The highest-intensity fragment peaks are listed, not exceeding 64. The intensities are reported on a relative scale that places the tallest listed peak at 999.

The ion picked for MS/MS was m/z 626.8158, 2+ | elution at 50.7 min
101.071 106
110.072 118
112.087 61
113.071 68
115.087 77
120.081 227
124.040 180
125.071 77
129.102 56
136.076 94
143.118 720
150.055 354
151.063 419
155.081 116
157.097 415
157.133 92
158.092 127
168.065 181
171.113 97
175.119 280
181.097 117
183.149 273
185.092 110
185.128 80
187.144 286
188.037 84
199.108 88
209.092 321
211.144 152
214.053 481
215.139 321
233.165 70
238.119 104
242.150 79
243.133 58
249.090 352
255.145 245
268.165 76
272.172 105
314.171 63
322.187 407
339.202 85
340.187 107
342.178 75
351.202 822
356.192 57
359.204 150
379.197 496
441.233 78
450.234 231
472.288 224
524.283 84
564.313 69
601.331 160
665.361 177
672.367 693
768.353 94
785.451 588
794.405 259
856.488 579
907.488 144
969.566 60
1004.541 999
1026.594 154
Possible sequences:
1) TM(ox)PLETLEFR - high
Error: +0.1 ppm; Matched intensity: 24%; Cleavage: one end was not made by the enzyme; Stretches of unproven order: T1-M2, L7-E8
Annotated peaks:
m/z 175.119: y1 +R
m/z 322.187: y2 +F
m/z 564.313: y4 +LE
m/z 665.361: y5 +T
m/z 794.405: y6 +E
m/z 907.488: y7 +L
m/z 1004.541: y8 +P
m/z 249.090: b2 +TM(ox)
m/z 158.092: y1-NH3
m/z 185.092: b2-CH4SO
m/z 340.187: int PLE
m/z 441.233: int PLET
m/z 112.087: Imm-R-NH3
m/z 120.081: Imm-F

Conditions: Organism of origin: Synechococcus elongatus PCC 7942 = FACHB-805. Experimental condition: strain: PCC 7942; material: isolated thylakoid membranes; genotype: wild type; medium: BG11; treatment: growth light (40 µmol photons m-2 s-1); time: 14 days. The proteins were cleaved with trypsin. MS instrument: Q Exactive.